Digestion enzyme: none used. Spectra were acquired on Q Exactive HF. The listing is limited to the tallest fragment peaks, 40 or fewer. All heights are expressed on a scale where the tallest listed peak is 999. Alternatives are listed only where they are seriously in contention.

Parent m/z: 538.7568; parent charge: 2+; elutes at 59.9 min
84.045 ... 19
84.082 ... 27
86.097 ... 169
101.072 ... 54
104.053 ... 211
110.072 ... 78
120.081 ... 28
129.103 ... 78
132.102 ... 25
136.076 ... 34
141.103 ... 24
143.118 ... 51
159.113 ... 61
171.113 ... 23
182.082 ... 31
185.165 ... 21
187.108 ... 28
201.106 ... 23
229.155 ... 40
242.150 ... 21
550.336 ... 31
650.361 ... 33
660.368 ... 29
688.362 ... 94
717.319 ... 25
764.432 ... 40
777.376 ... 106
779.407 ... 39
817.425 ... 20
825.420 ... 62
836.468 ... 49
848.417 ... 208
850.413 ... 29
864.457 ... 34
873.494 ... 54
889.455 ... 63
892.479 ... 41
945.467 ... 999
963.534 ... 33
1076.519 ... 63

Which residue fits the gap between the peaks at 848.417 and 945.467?
Delta = 97.050; match: proline (P) (residue mass 97.053).

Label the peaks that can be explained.
y(1) +L	132.102
y(2) +P	229.155
y(8)	777.376
y(9) +A	848.417
y(10) +P	945.467
a(2)	201.106
imm L/I	86.097
imm M	104.053
imm F	120.081

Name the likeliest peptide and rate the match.
- MPASAADFGPL [0.90]